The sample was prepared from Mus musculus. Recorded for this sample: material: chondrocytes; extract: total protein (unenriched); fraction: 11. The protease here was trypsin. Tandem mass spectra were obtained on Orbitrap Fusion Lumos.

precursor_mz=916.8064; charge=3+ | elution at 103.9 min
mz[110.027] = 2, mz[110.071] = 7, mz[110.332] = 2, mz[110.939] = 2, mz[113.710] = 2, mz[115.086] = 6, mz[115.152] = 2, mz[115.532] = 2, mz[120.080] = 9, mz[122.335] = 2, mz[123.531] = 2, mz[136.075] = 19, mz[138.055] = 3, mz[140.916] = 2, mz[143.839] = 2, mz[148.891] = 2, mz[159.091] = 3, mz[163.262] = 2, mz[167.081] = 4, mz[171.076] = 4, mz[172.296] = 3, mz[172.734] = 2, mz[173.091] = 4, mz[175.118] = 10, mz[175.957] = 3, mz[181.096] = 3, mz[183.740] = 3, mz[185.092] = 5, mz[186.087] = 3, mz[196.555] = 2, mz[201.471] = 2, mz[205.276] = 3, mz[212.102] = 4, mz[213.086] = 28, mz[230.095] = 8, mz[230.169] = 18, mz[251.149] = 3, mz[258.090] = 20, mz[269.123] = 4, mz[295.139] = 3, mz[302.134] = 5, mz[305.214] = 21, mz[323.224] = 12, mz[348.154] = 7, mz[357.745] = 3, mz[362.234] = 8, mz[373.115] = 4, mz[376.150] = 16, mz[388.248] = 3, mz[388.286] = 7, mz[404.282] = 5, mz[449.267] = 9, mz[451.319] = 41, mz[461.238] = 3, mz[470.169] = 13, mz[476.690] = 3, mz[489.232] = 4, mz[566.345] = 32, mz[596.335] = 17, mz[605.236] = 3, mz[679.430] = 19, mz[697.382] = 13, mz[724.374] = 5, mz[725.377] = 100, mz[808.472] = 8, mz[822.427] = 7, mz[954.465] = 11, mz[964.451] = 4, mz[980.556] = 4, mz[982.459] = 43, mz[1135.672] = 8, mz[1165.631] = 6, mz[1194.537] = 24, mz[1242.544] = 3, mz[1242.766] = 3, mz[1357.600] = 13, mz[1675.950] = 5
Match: [TMTpro]-GSFEPC[Carbamidomethyl]PDYILGQTAEIDK[TMTpro]
Posterior probability: 0.99
Not ruled out: nothing close
Mass error: +0.0 ppm | Intensity explained: 74% | Bonds covered: 14 of 18 | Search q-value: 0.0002 | Protein match: Leucine-rich repeat flightless-interacting protein 1 (Lrrfip1, Q3UZ39) | Protein's organism: Mus musculus | Order not shown by the fragments: P7-D8, G12-Q13, T14-A15
Fragment assignments: 451.319: y1+, 566.345: y2+, 679.430: y3+, 808.472: y4+, 980.556: y6+, 1165.631: y8+, 362.234: b1+, 449.267: b2+, 596.335: b3+, 725.377: b4+, 822.427: b5+, 982.459: b6+, 1194.537: b8+, 1357.600: b9+, 964.451: b6-H2O+, 697.382: a4+, 954.465: a6+, 173.091: int. TA, 185.092: int. PD-CO, 186.087: int. GQ, 213.086: int. PD, 230.095: int. PC[Carbamidomethyl]-CO, 258.090: int. PC[Carbamidomethyl], 302.134: int. TAE, 373.115: int. C[Carbamidomethyl]PD, 376.150: int. PDY, 470.169: int. PC[Carbamidomethyl]PD, 489.232: int. PDYI, 120.080: imm(F), 136.075: imm(Y), 305.214: whole tag